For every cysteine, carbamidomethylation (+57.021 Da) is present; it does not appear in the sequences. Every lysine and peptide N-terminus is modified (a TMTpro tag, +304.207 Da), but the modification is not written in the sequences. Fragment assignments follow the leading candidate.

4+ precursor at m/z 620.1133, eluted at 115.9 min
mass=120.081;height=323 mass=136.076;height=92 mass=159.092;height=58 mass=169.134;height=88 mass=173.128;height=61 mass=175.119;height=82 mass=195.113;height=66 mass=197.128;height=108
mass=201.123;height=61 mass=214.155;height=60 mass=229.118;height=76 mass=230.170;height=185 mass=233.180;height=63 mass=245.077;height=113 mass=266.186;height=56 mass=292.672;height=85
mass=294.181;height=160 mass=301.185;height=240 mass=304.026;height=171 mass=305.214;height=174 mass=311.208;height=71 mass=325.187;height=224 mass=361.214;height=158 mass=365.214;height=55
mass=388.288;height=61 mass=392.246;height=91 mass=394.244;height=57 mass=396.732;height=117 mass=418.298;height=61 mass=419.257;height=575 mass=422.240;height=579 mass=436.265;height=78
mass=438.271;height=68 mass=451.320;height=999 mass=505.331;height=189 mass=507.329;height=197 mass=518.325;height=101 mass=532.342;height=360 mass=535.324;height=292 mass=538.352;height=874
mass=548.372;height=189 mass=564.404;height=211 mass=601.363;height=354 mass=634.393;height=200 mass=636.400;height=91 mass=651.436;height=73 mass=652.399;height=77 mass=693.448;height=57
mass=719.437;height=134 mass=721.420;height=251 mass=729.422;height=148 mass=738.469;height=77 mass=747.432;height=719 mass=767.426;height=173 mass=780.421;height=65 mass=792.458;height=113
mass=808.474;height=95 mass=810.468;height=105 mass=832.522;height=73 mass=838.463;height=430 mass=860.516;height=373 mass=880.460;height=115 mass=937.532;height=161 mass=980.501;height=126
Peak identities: y1+ +K = 451.320, y2+ +S = 538.352, y3+ +L = 651.436, y4+ +S = 738.469, b1+ +N = 419.257, b2+ +L = 532.342, b4+ +SQ = 747.432, b5+ +L = 860.516, b3-H2O+ = 601.363, b4-H2O+ = 729.422, a4+ = 719.437, a5+ = 832.522, internal PPV = 294.181, internal PVQ = 325.187, internal PPVQ = 422.240, internal PVQI = 438.271, internal PPVQI = 535.324, internal PPVQIV = 634.393, intact tag = 305.214
Leading candidate: NLSQLPPVQIVMDSLSK [99%]
Elemental formula: C98[13C]14H191N23[15N]4O32S
Share of listed intensity explained: 54%
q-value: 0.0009
Source protein: Hydroxyacid-oxoacid transhydrogenase, mitochondrial (Adhfe1, Q4QQW3)
Residues: 83-99
Species: Rattus norvegicus
Observed mass: 2476.424 Da
Order not fixed by the main ion series: S3-Q4, P6-D13

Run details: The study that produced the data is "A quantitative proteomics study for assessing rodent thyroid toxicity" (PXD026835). The origin of the sample is Rattus norvegicus. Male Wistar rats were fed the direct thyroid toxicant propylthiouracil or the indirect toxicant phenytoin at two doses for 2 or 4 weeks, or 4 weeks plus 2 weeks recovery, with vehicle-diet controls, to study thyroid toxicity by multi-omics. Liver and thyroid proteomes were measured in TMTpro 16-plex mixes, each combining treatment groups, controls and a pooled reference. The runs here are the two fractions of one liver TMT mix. Recorded for this sample: strain: Wistar (RjHan:WI), male; material: liver; fraction: 1. The digest was prepared with trypsin. MS instrument: Q Exactive HF | fragmentation: HCD.